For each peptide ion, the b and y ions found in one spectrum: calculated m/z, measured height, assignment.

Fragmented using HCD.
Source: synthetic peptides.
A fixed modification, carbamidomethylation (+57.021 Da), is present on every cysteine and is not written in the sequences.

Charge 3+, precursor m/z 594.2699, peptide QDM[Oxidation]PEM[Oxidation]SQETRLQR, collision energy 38
#1 337.21 : 1000 y5(2+)
#2 695.84 : 920 y11(2+)
#3 175.12 : 680 y1
#4 509.28 : 480 y8(2+)
#5 465.76 : 360 y7(2+)
#6 647.31 : 360 y10(2+)
#7 244.09 : 320 b2
#8 582.79 : 320 y9(2+)
#9 416.26 : 160 y3
#10 391.13 : 120 b3
#11 286.68 : 80 y4(2+)
#12 303.18 : 80 y2
#13 401.73 : 80 y6(2+)
#14 673.41 : 80 y5
#15 769.36 : 80 y12(2+)
#16 826.87 : 40 y13(2+)

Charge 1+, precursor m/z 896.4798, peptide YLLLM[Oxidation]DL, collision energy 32
#1 277.15 : 1000 b2
#2 390.24 : 680 b3
#3 394.16 : 430 y3
#4 507.25 : 160 y4
#5 503.32 : 100 b4
#6 620.33 : 50 y5

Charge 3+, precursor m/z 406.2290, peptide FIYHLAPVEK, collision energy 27
#1 397.23 : 1000 y7(2+)
#2 478.76 : 950 y8(2+)
#3 472.28 : 700 y4
#4 656.40 : 610 y6
#5 543.31 : 390 y5
#6 535.31 : 370 y9(2+)
#7 276.16 : 220 y2
#8 147.11 : 200 y1
#9 561.28 : 200 b4
#10 236.64 : 140 y4(2+)
#11 793.46 : 130 y7
#12 261.16 : 90 b2
#13 745.40 : 90 b6
#14 375.22 : 70 y3
#15 674.37 : 70 b5
#16 337.69 : 60 b5(2+)
#17 281.14 : 50 b4(2+)
#18 421.73 : 30 b7(2+)
#19 373.21 : 20 b6(2+)
#20 941.52 : 10 b8
#21 956.52 : 10 y8

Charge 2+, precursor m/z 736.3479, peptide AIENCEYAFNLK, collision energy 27
#1 185.13 : 1000 b2
#2 1287.57 : 1000 y10
#3 1158.52 : 930 y9
#4 755.41 : 920 y6
#5 592.35 : 780 y5
#6 884.45 : 710 y7
#7 1044.48 : 680 y8
#8 521.31 : 610 y4
#9 374.24 : 480 y3
#10 260.20 : 230 y2
#11 314.17 : 230 b3
#12 522.74 : 220 y8(2+)
#13 147.11 : 200 y1
#14 428.21 : 170 b4
#15 644.29 : 170 y10(2+)
#16 579.77 : 130 y9(2+)
#17 588.24 : 100 b5
#18 700.83 : 100 y11(2+)
#19 717.29 : 40 b6
#20 880.35 : 30 b7
#21 1098.46 : 30 b9
#22 1212.50 : 30 b10
#23 1325.58 : 30 b11
#24 951.39 : 20 b8

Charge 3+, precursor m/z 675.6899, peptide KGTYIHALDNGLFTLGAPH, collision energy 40
#1 253.13 : 1000 y2
#2 156.08 : 840 y1
#3 350.69 : 190 b6(2+)
#4 585.80 : 140 b11(2+)
#5 381.19 : 130 y4
#6 563.32 : 130 b5
#7 386.21 : 80 b7(2+)
#8 494.27 : 80 y5
#9 771.41 : 80 b7
#10 700.38 : 70 b6
#11 500.27 : 60 b9(2+)
#12 595.32 : 50 y6
#13 1170.59 : 40 b11
#14 186.12 : 30 b2
#15 324.17 : 30 y3
#16 450.23 : 30 b4
#17 557.29 : 30 b10(2+)
#18 742.39 : 30 y7
#19 884.50 : 30 b8
#20 287.17 : 20 b3
#21 442.75 : 20 b8(2+)
#22 642.34 : 20 b12(2+)
#23 999.53 : 20 b9
#24 1283.67 : 10 b12

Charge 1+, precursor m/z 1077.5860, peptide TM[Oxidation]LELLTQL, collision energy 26
#1 604.30 : 1000 b5
#2 717.39 : 860 b6
#3 491.22 : 670 b4
#4 818.43 : 460 b7
#5 946.49 : 280 b8
#6 249.09 : 220 b2
#7 362.17 : 150 b3
#8 587.38 : 130 y5
#9 361.21 : 110 y3
#10 260.16 : 70 y2
#11 829.50 : 60 y7
#12 474.29 : 50 y4
#13 716.42 : 40 y6

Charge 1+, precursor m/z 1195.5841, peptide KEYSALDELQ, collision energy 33
#1 807.39 : 1000 b7
#2 692.36 : 950 b6
#3 936.43 : 810 b8
#4 1049.52 : 760 b9
#5 579.28 : 650 b5
#6 421.21 : 290 b3
#7 258.14 : 260 b2
#8 508.24 : 200 b4
#9 260.16 : 180 y2
#10 147.08 : 170 y1
#11 504.23 : 60 y4
#12 617.31 : 60 y5
#13 688.35 : 50 y6
#14 775.38 : 50 y7
#15 938.45 : 50 y8
#16 389.20 : 20 y3

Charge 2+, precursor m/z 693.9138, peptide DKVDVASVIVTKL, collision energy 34
#1 244.13 : 1000 b2
#2 260.20 : 807 y2
#3 343.20 : 753 b3
#4 361.24 : 602 y3
#5 458.22 : 473 b4
#6 1044.63 : 419 y10
#7 460.31 : 387 y4
#8 814.43 : 376 b8
#9 830.53 : 355 y8
#10 557.29 : 269 b5
#11 927.51 : 269 b9
#12 1143.70 : 247 y11
#13 573.40 : 215 y5
#14 628.33 : 183 b6
#15 759.50 : 172 y7
#16 715.36 : 140 b7
#17 929.60 : 140 y9
#18 1026.58 : 140 b10
#19 636.40 : 86 y12(2+)
#20 672.47 : 65 y6
#21 132.10 : 43 y1
#22 1127.63 : 43 b11
#23 407.72 : 21 b8(2+)
#24 564.32 : 21 b11(2+)
#25 464.26 : 11 b9(2+)

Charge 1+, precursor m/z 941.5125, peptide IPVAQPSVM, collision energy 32
#1 433.21 : 1000 y4
#2 509.31 : 984 b5
#3 381.25 : 692 b4
#4 211.14 : 492 b2
#5 310.21 : 385 b3
#6 249.13 : 215 y2
#7 828.43 : 92 y8
#8 561.27 : 77 y5
#9 150.06 : 62 y1
#10 336.16 : 62 y3
#11 693.39 : 62 b7
#12 606.36 : 46 b6
#13 792.46 : 46 b8

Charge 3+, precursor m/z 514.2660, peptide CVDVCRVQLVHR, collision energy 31
#1 641.35 : 1000 y10(2+)
#2 583.83 : 180 y9(2+)
#3 534.30 : 140 y8(2+)
#4 690.88 : 120 y11(2+)
#5 175.12 : 80 y1
#6 260.11 : 60 b2
#7 375.13 : 40 b3
#8 524.33 : 30 y4
#9 411.25 : 20 y3
#10 454.28 : 20 y7(2+)
#11 652.39 : 20 y5
#12 312.18 : 10 y2
#13 751.46 : 10 y6

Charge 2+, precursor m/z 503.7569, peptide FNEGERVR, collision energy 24
#1 308.68 : 1000 y5(2+)
#2 175.12 : 690 y1
#3 832.39 : 520 b7
#4 430.29 : 470 y3
#5 262.12 : 350 b2
#6 430.22 : 300 y7(2+)
#7 373.20 : 220 y6(2+)
#8 391.16 : 210 b3
#9 733.33 : 180 b6
#10 616.35 : 170 y5
#11 577.23 : 150 b5
#12 745.40 : 120 y6
#13 274.19 : 100 y2

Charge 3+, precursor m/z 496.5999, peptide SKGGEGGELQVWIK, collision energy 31
#1 702.31 : 1000 b8
#2 545.34 : 690 y4
#3 673.40 : 660 y5
#4 446.28 : 500 y3
#5 260.20 : 350 y2
#6 147.11 : 340 y1
#7 786.49 : 330 y6
#8 573.26 : 240 b7
#9 815.39 : 160 b9
#10 216.13 : 140 b2
#11 459.22 : 100 b5
#12 516.24 : 90 b6
#13 943.45 : 90 b10
#14 1042.52 : 70 b11
#15 351.66 : 60 b8(2+)
#16 393.75 : 60 y6(2+)
#17 915.53 : 40 y7
#18 258.62 : 30 b6(2+)
#19 330.18 : 30 b4
#20 337.21 : 30 y5(2+)
#21 408.20 : 30 b9(2+)
#22 614.80 : 30 b12(2+)
#23 273.18 : 20 y4(2+)
#24 1029.57 : 10 y9
#25 1228.60 : 10 b12